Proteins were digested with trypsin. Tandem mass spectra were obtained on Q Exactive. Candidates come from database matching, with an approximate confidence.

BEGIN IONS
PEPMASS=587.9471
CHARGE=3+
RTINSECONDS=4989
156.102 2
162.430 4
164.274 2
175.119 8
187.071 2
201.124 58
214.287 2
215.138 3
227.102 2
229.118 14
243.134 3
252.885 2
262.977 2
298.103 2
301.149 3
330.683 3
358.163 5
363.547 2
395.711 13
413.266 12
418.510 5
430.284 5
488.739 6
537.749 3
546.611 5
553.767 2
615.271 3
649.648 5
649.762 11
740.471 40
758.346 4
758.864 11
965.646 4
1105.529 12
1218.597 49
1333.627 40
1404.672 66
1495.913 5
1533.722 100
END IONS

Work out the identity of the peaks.
y1	175.119
AD internal	187.071
a2	201.124
LE-CO internal	215.138
b2	229.118
LE internal	243.134
b3	358.163
y7++	395.711
y3-NH3	413.266
y3	430.284
y9++	488.739
y14-H2O++	758.346
y10	1105.529
y11	1218.597
y12	1333.627
y13	1404.672
y14	1533.722

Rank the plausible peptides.
DLEADIEADTSGDVRR
ID confidence: 99%

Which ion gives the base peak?
m/z 1533.722 is identified as y14, representing the last 14 residues (EADIEADTSGDVRR), charge 1+.

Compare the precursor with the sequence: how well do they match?
The calculated m/z comes out at 587.9465, for an error of +1.0 ppm.

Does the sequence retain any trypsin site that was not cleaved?
1 missed: after R15.

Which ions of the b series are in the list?
b2 and b3.